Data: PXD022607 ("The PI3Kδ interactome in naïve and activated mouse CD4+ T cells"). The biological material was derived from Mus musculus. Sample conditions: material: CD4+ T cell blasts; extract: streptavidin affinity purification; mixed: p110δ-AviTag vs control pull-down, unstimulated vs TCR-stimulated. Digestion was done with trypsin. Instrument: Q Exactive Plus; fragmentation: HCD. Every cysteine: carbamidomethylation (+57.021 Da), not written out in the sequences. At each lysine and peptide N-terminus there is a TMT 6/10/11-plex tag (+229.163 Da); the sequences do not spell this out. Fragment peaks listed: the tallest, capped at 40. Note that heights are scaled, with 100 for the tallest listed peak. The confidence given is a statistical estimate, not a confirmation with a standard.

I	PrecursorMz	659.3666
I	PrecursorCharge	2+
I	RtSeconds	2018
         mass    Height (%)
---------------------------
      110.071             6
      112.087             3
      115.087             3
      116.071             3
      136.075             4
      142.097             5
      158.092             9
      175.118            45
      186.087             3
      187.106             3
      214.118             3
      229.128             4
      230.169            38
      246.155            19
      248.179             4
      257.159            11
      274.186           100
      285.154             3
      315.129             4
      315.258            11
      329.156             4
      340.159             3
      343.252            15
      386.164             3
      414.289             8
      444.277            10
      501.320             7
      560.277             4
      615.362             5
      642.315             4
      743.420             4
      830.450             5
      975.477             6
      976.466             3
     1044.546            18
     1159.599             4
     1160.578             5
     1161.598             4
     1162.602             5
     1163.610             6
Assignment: IASNQSVDVR, probability 0.99
PTMs: only the fixed ones
Formula: C52[13C]4H97N16[15N]O19
Theoretical neutral mass: 1316.7251 Da
Precursor error: -4.9 ppm
Backbone bonds with an ion: 8 of 9
Observed mass: 1316.719 Da
Stretches of unproven order: V7-D8
Assignments: 175.118 y_1, 274.186 y_2, 975.477 y_9, 343.252 b_1, 414.289 b_2, 501.320 b_3, 615.362 b_4, 743.420 b_5, 830.450 b_6, 1044.546 b_8, 158.092 y_1-NH3, 257.159 y_2-NH3, 315.258 a_1, 187.106 SV internal, 112.087 imm. R-NH3, 230.169 whole tag